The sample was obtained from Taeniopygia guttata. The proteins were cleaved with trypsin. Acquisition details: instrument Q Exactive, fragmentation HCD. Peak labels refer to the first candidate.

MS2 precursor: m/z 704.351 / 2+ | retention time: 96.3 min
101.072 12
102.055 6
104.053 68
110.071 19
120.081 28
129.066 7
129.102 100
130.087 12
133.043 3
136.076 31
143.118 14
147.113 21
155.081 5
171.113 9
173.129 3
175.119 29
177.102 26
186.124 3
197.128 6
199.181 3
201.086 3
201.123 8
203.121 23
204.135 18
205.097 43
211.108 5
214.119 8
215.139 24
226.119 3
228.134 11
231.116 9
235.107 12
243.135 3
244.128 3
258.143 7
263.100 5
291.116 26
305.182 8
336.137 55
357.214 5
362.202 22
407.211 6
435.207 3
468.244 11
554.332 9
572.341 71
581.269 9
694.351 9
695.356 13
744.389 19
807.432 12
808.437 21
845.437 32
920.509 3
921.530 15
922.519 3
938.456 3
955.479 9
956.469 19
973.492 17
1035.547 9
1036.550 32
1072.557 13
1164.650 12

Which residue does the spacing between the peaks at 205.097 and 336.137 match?
gap=131.040; residue=methionine (M); residue mass=131.040

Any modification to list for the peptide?
No modification to report.

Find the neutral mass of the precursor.
The expression (m/z − 1.00728) × 2 evaluates to 1406.687 Da.

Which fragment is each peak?
147.113 (y(1)); 204.135 (y(2)); 305.182 (y(3)); 362.202 (y(4)); 572.341 (y(6)); 744.389 (y(8)); 845.437 (y(9)); 973.492 (y(10)); 1072.557 (y(11)); 205.097 (b(2)); 336.137 (b(3)); 435.207 (b(4)); 129.102 (y(1)-H2O); 130.087 (y(1)-NH3); 186.124 (y(2)-H2O); 554.332 (y(6)-H2O); 955.479 (y(10)-H2O); 956.469 (y(10)-NH3); 177.102 (a(2)); 407.211 (a(4)); 143.118 (int(LG-CO)); 171.113 (int(LG)); 203.121 (int(MV-CO)); 228.134 (int(VQ)); 231.116 (int(MV)); 101.072 (imm. Q); 104.053 (imm. M); 120.081 (imm. F)

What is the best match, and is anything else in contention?
GFMVQTGDPLGTGK (99%)

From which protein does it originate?
Peptidyl-prolyl cis-trans isomerase (PPIL3, H0ZJF1), residues 48 to 61.